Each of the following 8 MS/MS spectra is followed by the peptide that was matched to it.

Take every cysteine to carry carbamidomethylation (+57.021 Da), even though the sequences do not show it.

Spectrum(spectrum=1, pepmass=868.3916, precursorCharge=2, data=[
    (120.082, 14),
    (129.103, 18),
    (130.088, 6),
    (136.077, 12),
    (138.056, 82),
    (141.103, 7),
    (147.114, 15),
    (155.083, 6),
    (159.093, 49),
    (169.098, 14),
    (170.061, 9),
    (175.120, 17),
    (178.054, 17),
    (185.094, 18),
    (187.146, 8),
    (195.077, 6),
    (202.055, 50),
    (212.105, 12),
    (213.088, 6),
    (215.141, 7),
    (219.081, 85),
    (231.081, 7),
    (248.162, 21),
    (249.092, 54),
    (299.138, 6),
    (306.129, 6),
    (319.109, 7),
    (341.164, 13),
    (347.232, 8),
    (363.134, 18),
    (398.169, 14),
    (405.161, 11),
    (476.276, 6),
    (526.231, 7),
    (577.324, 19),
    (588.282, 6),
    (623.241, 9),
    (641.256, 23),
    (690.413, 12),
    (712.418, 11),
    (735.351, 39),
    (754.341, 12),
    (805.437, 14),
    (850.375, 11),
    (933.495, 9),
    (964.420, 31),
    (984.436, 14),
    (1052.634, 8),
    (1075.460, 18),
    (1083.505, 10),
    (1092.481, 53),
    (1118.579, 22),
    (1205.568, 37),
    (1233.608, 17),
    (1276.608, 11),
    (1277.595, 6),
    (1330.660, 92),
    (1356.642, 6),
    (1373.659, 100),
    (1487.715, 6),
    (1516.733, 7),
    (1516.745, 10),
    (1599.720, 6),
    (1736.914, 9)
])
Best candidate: M(+15.99)TNPAIQNDFSYYR 99%
Calculated mass: 1734.7672 Da
Species: Homo sapiens
Labelled peaks: y1 (175.120) | y4 (588.282) | y5 (735.351) | y6 (850.375) | y7 (964.420) | y8 (1092.481) | y9 (1205.568) | y10 (1276.608) | y11 (1373.659) | y12 (1487.715) | b2 (249.092) | b3 (363.134) | y8-17 (1075.460) | y11-17 (1356.642) | b2-64 (185.094) | b2-18 (231.081) | b3-64 (299.138) | F immonium (120.082) | Y immonium (136.077)

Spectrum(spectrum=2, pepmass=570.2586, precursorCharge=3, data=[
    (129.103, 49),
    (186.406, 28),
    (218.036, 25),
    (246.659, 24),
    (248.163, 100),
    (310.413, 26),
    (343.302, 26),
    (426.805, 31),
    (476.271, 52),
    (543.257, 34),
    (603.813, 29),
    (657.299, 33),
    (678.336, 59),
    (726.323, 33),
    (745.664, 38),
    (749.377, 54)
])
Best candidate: QREENSSEASDVETK 90%
Calculated mass: 1707.7548 Da
Species: Homo sapiens
Labelled peaks: y2 (248.163) | y4 (476.271) | y6 (678.336) | y7 (749.377) | b4 (543.257) | b5 (657.299) | y1-18 (129.103) | b6-18 (726.323)

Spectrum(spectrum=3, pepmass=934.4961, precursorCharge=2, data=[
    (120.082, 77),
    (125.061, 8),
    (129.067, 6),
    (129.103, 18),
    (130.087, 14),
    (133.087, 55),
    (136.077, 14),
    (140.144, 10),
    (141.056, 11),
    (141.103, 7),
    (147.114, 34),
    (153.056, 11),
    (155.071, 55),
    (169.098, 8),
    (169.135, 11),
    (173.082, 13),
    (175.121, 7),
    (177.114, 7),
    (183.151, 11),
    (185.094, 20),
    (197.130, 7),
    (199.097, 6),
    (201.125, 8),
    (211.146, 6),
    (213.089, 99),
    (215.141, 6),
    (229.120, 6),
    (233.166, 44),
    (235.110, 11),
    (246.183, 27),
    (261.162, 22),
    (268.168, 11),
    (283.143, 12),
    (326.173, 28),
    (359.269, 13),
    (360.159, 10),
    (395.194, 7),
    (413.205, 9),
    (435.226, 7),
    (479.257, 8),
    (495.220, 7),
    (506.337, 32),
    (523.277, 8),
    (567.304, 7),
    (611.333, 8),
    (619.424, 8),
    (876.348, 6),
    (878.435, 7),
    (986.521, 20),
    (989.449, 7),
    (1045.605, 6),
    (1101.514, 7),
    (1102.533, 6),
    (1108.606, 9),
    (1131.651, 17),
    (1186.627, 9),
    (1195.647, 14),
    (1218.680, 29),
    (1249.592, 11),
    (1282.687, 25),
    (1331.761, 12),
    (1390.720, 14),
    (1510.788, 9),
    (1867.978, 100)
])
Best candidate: IFPDLSSNDM(+15.99)LLFIVK 99%
Calculated mass: 1866.9801 Da
Species: Homo sapiens
Labelled peaks: y1 (147.114) | y2 (246.183) | y3 (359.269) | y4 (506.337) | y5 (619.424) | y9 (1108.606) | y10 (1195.647) | y11 (1282.687) | y13 (1510.788) | b2 (261.162) | b9 (989.449) | b11 (1249.592) | y1-18 (129.103) | y1-17 (130.087) | y10-64 (1131.651) | y11-64 (1218.680) | y12-64 (1331.761) | a2 (233.166) | PDL internal (326.173) | FPD internal (360.159) | PDLS internal (413.205) | F immonium (120.082)

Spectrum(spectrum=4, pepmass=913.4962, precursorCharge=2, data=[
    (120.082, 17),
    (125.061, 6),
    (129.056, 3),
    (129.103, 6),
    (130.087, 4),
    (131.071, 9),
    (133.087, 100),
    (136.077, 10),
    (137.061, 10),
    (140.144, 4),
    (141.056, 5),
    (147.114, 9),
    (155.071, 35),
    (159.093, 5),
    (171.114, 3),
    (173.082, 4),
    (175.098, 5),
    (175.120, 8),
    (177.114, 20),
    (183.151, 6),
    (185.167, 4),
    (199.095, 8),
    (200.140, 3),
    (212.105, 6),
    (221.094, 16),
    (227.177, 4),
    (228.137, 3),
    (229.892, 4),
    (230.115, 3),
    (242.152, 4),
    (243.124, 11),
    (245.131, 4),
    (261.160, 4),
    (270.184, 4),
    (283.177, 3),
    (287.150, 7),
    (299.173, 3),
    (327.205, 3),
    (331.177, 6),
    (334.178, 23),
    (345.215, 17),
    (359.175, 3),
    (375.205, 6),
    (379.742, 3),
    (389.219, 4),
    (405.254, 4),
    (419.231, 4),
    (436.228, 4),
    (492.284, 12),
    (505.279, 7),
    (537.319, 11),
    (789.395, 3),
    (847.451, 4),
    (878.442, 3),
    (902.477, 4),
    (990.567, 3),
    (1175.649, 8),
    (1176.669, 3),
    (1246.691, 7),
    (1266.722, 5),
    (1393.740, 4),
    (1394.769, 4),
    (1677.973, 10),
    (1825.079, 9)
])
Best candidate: YGLVFAGGASGLQIFPTK 99%
Calculated mass: 1824.9774 Da
Species: Homo sapiens
Labelled peaks: y1 (147.114) | y3 (345.215) | y4 (492.284) | y9 (990.567) | y12 (1175.649) | y13 (1246.691) | b2 (221.094) | b3 (334.178) | y1-18 (129.103) | y1-17 (130.087) | y3-18 (327.205) | GLV internal (270.184) | GLQ internal (299.173) | VFAG internal (375.205) | QIF internal (389.219) | F immonium (120.082) | Y immonium (136.077)

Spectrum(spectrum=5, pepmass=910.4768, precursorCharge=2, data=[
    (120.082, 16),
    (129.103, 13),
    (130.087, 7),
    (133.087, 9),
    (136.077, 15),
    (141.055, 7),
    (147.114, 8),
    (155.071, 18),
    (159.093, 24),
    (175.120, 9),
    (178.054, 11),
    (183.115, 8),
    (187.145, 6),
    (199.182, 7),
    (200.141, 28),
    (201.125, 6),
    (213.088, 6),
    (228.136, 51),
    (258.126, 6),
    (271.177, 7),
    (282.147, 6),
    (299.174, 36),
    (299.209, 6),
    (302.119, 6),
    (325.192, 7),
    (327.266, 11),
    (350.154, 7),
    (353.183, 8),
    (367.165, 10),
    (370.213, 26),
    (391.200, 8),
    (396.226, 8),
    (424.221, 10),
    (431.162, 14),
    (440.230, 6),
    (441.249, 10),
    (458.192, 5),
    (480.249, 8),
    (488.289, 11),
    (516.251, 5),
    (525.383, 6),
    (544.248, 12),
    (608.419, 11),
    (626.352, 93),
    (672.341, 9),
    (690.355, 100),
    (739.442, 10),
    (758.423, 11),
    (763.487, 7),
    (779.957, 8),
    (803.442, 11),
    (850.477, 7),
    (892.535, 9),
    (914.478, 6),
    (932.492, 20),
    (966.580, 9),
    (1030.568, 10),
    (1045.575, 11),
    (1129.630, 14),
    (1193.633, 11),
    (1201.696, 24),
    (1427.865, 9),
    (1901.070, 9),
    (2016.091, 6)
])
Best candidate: NLAAAWYVQIPGM(+15.99)EIK 98%
Calculated mass: 1818.9338 Da
Species: Homo sapiens
Labelled peaks: y1 (147.114) | y6 (690.355) | y7 (803.442) | y9 (1030.568) | y10 (1193.633) | b2 (228.136) | b3 (299.174) | b4 (370.213) | b5 (441.249) | y1-18 (129.103) | y1-17 (130.087) | y6-64 (626.352) | y6-18 (672.341) | y7-64 (739.442) | y8-17 (914.478) | y10-64 (1129.630) | b3-17 (282.147) | b4-17 (353.183) | b5-17 (424.221) | a2 (200.141) | a3 (271.177) | AW internal (258.126) | PGM(+15.99) internal (302.119) | WY internal (350.154) | YVQ internal (391.200) | QIPG internal (396.226) | PGM(+15.99)E internal (431.162) | PGM(+15.99)EI internal (544.248) | Y immonium (136.077) | W immonium (159.093)

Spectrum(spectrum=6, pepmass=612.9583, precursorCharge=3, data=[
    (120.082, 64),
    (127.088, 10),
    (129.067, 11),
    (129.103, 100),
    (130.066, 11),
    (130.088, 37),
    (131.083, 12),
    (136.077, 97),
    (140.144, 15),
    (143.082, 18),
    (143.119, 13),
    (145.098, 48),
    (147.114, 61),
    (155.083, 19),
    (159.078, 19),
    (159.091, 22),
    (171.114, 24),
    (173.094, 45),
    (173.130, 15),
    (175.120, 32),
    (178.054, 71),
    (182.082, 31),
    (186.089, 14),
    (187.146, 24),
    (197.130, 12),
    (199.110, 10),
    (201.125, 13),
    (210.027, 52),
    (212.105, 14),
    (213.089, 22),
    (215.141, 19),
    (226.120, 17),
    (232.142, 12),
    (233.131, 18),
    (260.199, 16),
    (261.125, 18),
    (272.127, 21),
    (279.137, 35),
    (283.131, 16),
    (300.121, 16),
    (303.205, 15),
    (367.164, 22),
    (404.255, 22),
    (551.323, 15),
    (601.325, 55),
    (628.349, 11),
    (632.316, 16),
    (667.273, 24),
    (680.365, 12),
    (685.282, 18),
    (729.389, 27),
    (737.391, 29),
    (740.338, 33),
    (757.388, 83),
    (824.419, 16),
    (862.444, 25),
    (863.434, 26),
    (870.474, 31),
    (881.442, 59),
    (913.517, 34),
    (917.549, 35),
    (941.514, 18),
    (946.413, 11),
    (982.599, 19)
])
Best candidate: GTPGPDSSGSLGSGEFTGVK 90%
Calculated mass: 1835.8537 Da
Species: Homo sapiens
Labelled peaks: y1 (147.114) | y3 (303.205) | y4 (404.255) | y5 (551.323) | y6 (680.365) | y7 (737.391) | y8 (824.419) | y9 (881.442) | b2 (159.078) | y1-18 (129.103) | y1-17 (130.088) | y9-18 (863.434) | a2 (131.083) | PDS internal (300.121) | PGPD internal (367.164) | F immonium (120.082)

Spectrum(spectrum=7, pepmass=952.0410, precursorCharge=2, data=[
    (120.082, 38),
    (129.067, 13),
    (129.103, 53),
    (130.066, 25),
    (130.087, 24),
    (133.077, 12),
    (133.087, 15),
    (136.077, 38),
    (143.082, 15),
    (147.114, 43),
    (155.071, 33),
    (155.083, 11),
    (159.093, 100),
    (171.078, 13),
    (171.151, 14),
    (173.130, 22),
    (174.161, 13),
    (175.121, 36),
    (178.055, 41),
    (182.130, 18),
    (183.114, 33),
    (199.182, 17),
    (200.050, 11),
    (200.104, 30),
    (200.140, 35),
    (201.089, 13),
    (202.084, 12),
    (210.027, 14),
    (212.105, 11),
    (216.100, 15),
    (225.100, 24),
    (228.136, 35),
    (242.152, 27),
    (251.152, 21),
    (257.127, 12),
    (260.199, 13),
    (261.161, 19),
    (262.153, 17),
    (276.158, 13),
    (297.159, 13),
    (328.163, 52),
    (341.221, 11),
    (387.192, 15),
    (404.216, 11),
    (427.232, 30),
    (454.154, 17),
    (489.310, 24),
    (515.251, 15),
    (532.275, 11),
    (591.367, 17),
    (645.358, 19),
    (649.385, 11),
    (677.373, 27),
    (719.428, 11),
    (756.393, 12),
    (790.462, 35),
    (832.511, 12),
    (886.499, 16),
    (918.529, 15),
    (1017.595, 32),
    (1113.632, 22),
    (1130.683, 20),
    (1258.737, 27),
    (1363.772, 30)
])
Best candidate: AQQVLHLQVLQLQQEK 99%
Calculated mass: 1902.0687 Da
Species: Homo sapiens
Labelled peaks: y1 (147.114) | y2 (276.158) | y3 (404.216) | y4 (532.275) | y5 (645.358) | y7 (886.499) | y9 (1113.632) | y11 (1363.772) | b2 (200.104) | b3 (328.163) | b4 (427.232) | b6 (677.373) | b7 (790.462) | b8 (918.529) | b9 (1017.595) | b10 (1130.683) | b11 (1258.737) | y1-18 (129.103) | y1-17 (130.087) | y3-17 (387.192) | y4-17 (515.251) | y6-17 (756.393) | a6 (649.385) | QVL internal (341.221)

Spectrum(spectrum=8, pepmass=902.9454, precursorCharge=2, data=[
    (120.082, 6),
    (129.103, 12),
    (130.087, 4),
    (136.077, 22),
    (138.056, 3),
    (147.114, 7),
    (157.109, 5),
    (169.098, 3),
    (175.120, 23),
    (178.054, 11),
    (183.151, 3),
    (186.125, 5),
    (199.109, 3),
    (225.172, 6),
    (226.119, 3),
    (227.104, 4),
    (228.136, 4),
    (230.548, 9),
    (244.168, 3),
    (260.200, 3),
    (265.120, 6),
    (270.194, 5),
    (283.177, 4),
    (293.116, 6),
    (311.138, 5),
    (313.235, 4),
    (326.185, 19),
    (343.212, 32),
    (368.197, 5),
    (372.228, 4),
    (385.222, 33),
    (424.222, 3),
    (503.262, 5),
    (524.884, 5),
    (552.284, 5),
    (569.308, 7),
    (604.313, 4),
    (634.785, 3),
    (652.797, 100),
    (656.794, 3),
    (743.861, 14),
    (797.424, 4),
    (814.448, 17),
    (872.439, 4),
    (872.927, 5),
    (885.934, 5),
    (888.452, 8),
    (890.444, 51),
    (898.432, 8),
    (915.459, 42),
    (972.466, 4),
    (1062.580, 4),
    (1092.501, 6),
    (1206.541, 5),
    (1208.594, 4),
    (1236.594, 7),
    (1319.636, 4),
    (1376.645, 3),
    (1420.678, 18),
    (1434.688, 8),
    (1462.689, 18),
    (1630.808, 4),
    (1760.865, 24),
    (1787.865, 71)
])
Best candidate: RIDTLNSDGYTPEPAR 99%
Calculated mass: 1803.8751 Da
Species: Homo sapiens
Labelled peaks: y1 (175.120) | y3 (343.212) | y5 (569.308) | y8 (890.444) | y10 (1092.501) | y11 (1206.541) | y12 (1319.636) | y13 (1420.678) | b2 (270.194) | b3 (385.222) | b8 (915.459) | b11 (1236.594) | b13 (1462.689) | y1-18 (157.109) | y3-17 (326.185) | y5-17 (552.284) | y8-18 (872.439) | b3-17 (368.197) | b8-17 (898.432) | a11 (1208.594) | a13 (1434.688) | PA internal (169.098) | TP internal (199.109) | PE internal (227.104) | LN internal (228.136) | YT internal (265.120) | Y immonium (136.077)

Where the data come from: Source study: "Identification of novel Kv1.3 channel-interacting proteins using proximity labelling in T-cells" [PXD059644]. The sample originates from Homo sapiens. Proximity-labelling proteomics to find proteins interacting with the Kv1.3 potassium channel in Jurkat T cells. TurboID was fused to the N or C terminus of Kv1.3, or to a C-terminal fusion lacking the PDZ-binding motif, and stably expressed. Biotinylated proteins (streptavidin pull-down) and whole-cell proteomes were compared with untransduced control cells (n=3 per group). The digest was prepared with trypsin. These spectra were measured on Q Exactive. Where isotope peaks gave a fragment's charge, it was converted to its singly charged m/z.